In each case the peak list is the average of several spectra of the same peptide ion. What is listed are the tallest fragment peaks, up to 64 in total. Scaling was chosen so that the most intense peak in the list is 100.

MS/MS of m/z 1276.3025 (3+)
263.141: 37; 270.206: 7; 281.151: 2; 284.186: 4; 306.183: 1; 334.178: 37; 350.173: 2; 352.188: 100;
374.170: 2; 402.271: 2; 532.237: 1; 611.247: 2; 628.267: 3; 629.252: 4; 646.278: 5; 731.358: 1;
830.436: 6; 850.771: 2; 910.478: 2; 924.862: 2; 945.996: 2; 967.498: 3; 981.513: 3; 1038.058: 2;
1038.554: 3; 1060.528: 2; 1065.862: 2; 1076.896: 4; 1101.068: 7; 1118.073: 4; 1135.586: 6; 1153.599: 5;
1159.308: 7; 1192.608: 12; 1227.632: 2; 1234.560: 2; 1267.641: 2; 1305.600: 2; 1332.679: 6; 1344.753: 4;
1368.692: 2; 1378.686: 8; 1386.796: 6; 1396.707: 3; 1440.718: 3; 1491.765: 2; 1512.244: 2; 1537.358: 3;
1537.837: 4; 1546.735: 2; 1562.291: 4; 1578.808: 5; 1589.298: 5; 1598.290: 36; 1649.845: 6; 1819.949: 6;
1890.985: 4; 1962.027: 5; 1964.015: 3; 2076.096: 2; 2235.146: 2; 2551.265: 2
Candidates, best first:
#1 STSTVRTAGSSGANPFAC(cam)IAAGIASLWGPAHGGANEAALK (prob. 0.99)
Mods: carbamidomethylation on C18
Order not fixed by the main ion series: S1-R6, T7-A8, G9-S11, G12-A13, N14-F16, G22-I23, P29-A30, G32-E36, A37-K40
What each peak is: y(34)++ 1598.290, y(13) 1192.608, y(14) 1378.686, y(17) 1649.845, y(9) 830.436, y(19) 1819.949, y(12) 1135.586, y(27)++ 1332.679, y(21) 1962.027, y(24)++ 1153.599, y(34)-H2O++ 1589.298, y(16) 1578.808, y(20) 1890.985, y(23)++ 1118.073, y(29)++ 1396.707, y(10) 967.498, y(21)++ 981.513, y(22)++ iso1 1038.554, y(15) 1491.765, y(23) 2235.146, y(19)++ 910.478, y(20)++ 945.996, y(32)++ 1512.244, y(4) 402.271, y(22)++ 1038.058

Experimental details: The sample is from Escherichia coli. The data were collected using HCD fragmentation.